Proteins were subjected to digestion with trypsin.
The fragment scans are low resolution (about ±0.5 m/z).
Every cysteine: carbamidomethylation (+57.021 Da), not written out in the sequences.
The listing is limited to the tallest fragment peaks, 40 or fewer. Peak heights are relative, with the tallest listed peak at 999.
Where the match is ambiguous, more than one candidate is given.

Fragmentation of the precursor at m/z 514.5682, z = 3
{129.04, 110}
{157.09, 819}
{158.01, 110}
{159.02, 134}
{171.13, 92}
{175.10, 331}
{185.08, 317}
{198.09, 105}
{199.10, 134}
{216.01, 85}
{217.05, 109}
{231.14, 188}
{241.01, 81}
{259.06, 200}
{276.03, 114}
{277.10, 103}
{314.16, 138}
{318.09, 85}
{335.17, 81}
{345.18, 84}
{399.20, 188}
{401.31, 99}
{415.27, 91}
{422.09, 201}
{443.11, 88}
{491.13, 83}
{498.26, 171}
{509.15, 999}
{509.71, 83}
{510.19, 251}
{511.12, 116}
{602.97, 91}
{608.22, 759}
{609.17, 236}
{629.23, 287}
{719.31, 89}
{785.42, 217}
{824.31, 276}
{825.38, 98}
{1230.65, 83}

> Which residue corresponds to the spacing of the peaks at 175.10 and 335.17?
That is a gap of 160.07, so it matches cysteine (C) with carbamidomethylation (residue mass 160.03).

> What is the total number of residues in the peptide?
It contains 13 residues.

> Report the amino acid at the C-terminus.
It is arginine (R).

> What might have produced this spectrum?
1. ALEEFQSEVSSCR (99%)

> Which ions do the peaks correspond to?
* 509.15 = y4+
* 157.09 = a2+ or y1-H2O+
* 608.22 = y5+
* 175.10 = y1+
* 185.08 = b2+
* 824.31 = y7+
* 609.17 = y5+ isotope
* 422.09 = y3+
* 314.16 = b3+
* 825.38 = y7+ isotope
* 719.31 = y6-H2O+
* 443.11 = b4+
* 318.09 = y2-NH3+
* 491.13 = y4-H2O+
* 335.17 = y2+

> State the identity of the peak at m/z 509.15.
That's y4+ at m/z 509.15, in other words the last 4 residues (SSCR), charge 1+.